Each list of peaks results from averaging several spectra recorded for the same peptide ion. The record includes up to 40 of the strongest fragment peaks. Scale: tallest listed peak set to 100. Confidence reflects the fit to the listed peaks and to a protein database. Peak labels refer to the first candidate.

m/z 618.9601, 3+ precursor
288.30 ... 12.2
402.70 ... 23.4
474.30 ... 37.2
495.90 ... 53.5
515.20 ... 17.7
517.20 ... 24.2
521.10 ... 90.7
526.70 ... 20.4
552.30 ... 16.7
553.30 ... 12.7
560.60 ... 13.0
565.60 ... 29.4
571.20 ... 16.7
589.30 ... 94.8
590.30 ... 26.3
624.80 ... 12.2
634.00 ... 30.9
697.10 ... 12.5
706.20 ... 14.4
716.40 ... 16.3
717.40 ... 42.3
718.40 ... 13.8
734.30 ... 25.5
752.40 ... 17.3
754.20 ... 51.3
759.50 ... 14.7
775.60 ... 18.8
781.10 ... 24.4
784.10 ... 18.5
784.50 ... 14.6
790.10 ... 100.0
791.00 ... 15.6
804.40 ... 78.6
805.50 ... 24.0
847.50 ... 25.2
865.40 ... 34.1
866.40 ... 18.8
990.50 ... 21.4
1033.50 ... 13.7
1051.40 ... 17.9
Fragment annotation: 288.30 (y(2) +IR) | 474.30 (y(4) +GE) | 717.40 (y(6) +QD) | 804.40 (y(7) +S) | 402.70 (y(7)^2) | 990.50 (y(8) +W) | 495.90 (y(8)^2) | 552.30 (y(9)^2 +L) | 706.20 (y(12)^2 +GSY) | 790.10 (y(14)^2 +PA) | 752.40 (b(7)) | 865.40 (b(8) +L) | 1051.40 (b(9) +W) | 784.50 (b(14)^2) | 734.30 (b(7)-H2O) | 1033.50 (b(9)-H2O) | 775.60 (b(14)-H2O^2) | 589.30 (y(5) or b(6)) | 624.80 (b(11)-H2O^2 or y(10)-H2O^2) | 634.00 (y(10)^2 or b(11)^2) | 718.40 (y(6) iso1) | 805.50 (y(7) iso1) | 866.40 (b(8) iso1)
Candidates, best first:
* EFPAGSYLWSQDGEIR, almost certain, 99%
PTMs: none
Molecular formula: C84H119N21O27
Matched intensity: 63%
Backbone bonds with an ion: 8 of 15
Protein: Asparagine synthetase B [glutamine-hydrolyzing] (asnB, P22106)
Protein positions: 174-189
Taxon: Escherichia coli
Order not fixed by the main ion series: E1-F2, P3-A4, G5-Y7, Q11-D12, G13-E14, I15-R16

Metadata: Sampled organism(s): Escherichia coli. The fragmentation method was CID. Fragment tolerance: 0.5 m/z.